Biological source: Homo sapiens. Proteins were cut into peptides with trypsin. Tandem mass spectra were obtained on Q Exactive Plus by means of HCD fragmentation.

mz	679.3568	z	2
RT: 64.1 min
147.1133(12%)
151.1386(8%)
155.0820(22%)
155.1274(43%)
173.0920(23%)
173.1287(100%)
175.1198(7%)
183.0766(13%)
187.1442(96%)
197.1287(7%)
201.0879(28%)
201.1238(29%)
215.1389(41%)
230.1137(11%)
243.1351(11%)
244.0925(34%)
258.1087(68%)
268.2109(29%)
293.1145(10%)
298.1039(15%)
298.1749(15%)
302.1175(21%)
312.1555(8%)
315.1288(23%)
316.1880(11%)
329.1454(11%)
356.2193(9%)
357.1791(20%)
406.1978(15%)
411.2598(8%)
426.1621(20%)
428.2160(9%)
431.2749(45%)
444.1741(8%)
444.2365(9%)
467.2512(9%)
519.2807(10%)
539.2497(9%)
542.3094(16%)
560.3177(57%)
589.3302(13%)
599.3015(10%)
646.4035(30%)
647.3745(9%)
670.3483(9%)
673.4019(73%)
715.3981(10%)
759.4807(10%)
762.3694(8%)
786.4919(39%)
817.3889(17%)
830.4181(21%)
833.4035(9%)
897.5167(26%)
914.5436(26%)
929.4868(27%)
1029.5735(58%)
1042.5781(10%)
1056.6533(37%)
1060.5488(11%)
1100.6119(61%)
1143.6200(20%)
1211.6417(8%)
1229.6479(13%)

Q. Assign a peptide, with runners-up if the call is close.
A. GAEADQIIEYLK(+8) - 0.99

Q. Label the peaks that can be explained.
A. {"y(1)": 155.13, "int AE-CO": 173.09, "int AE-H2O": 183.08, "int AE": 201.09, "int IE-CO": 215.14, "a(3)": 230.11, "int IE": 243.14, "int DQ": 244.09, "b(3)": 258.11, "y(2)": 268.21, "int EY": 293.11, "int ADQ": 315.13, "b(4)": 329.15, "int IIE": 356.22, "int DQI": 357.18, "int IEY": 406.20, "b(5)-H2O": 426.16, "int ADQI": 428.22, "y(3)": 431.27, "b(5)": 444.17, "int IIEY": 519.28, "y(4)-H2O": 542.31, "y(4)": 560.32, "precursor-H2O++": 670.35, "y(5)": 673.40, "y(6)": 786.49, "y(7)-NH3": 897.52, "y(7)": 914.54, "y(8)": 1029.57, "y(9)": 1100.61, "y(10)-H2O": 1211.64, "y(10)": 1229.65}

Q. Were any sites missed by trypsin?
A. No site was missed.